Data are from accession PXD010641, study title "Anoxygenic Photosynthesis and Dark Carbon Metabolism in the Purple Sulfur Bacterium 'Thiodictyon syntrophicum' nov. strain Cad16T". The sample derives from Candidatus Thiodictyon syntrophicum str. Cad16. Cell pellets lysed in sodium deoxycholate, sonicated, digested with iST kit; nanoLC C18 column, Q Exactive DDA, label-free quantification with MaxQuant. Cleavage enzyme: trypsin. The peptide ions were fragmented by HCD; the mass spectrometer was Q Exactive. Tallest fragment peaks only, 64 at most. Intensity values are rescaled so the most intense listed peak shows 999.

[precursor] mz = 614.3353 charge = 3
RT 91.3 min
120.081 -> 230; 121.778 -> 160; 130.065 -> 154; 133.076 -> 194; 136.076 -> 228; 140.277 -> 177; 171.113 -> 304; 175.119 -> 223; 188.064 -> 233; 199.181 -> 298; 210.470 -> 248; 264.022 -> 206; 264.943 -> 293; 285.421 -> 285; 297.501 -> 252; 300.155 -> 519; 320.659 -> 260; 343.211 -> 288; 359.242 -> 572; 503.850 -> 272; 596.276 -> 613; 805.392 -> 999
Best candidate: IGELAAIPTGLAEMDIAR - 0.90
Molecular formula: C80H137N21O26S; Monoisotopic mass: 1839.9764 Da; Error: +4.1 ppm; Matched intensity: 37%; Bond coverage: 5 of 17; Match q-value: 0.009; Source protein: Probable glycine dehydrogenase (decarboxylating) subunit 1 (gcvPA, A0A2K8UD44); Position in protein: 36-53; Species: Candidatus Thiodictyon
Annotated peaks: y7 805.392, y3 359.242, b3 300.155, b2 171.113, y1 175.119